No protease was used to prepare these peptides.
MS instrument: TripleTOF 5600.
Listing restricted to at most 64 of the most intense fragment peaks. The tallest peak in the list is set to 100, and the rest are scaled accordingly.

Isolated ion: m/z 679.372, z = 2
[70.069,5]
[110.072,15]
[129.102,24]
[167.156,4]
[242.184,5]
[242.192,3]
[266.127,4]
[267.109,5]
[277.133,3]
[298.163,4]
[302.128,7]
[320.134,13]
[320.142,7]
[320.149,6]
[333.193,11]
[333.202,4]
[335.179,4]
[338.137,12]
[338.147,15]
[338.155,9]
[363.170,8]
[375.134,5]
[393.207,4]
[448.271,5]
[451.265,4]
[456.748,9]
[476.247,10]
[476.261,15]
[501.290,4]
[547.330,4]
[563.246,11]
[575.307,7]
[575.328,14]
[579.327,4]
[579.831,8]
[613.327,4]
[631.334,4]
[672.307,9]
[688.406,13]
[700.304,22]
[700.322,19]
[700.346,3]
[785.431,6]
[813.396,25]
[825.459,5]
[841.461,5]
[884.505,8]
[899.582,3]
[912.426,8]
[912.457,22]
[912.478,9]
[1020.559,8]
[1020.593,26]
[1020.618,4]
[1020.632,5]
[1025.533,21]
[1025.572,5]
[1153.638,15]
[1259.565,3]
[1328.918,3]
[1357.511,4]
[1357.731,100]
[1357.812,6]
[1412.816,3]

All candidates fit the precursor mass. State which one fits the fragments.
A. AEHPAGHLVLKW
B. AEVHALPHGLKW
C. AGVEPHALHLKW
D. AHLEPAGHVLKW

A fits best.

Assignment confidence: 99%
Matched peaks: imm H 110.07, int. AGH 266.13, b3-H2O 320.13, y2 333.19, b3 338.15, int. PAGHL 476.26, b6 563.25, int. PAGHLV 575.33, y10++ 579.33, b7 700.32, b8 813.40, b9 912.48, y9 1020.59, b10 1025.57, b11 1153.64, parent 1357.73